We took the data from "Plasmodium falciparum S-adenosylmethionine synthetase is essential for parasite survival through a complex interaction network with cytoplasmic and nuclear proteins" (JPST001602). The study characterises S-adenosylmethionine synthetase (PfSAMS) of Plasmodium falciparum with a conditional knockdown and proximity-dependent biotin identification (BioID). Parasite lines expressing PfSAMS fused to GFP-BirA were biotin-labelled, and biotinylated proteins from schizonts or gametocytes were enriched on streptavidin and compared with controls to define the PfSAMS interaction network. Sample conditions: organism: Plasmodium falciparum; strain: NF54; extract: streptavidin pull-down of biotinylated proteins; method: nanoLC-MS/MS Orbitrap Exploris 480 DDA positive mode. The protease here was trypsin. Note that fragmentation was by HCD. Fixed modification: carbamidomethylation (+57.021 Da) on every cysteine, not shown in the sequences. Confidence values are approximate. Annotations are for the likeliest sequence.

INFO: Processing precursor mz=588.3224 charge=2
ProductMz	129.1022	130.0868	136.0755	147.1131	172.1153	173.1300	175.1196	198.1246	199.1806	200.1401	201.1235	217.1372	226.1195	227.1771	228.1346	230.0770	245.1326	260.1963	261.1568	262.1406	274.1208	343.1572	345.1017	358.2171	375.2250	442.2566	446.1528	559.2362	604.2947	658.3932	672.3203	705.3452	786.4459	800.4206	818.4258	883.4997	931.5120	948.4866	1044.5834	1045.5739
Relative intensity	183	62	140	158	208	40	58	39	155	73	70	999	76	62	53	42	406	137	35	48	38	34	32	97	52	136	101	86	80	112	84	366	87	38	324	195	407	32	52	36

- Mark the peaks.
  - 147.1131: y(1) +K
- 260.1963: y(2) +I
- 375.2250: y(3) +D
- 604.2947: y(5) +ND
- 705.3452: y(6) +T
- 818.4258: y(7) +I
- 931.5120: y(8) +I
- 245.1326: b(2) +MI
- 358.2171: b(3) +I
- 129.1022: y(1)-H2O
- 130.0868: y(1)-NH3
- 800.4206: y(7)-H2O
- 217.1372: a(2)
- 199.1806: int. II-CO
- 227.1771: int. II
- 230.0770: int. ND
- 446.1528: int. TNDD

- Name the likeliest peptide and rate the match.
  MIIITNDDIK
Certainty: almost certain
Other contenders: none found

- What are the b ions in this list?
  b2 and b3.

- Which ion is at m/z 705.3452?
  m/z 705.3452 represents y(6), namely the last 6 residues (TNDDIK), charge 1+.

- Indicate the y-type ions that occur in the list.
  y1, y2, y3, y5, y6, y7 and y8.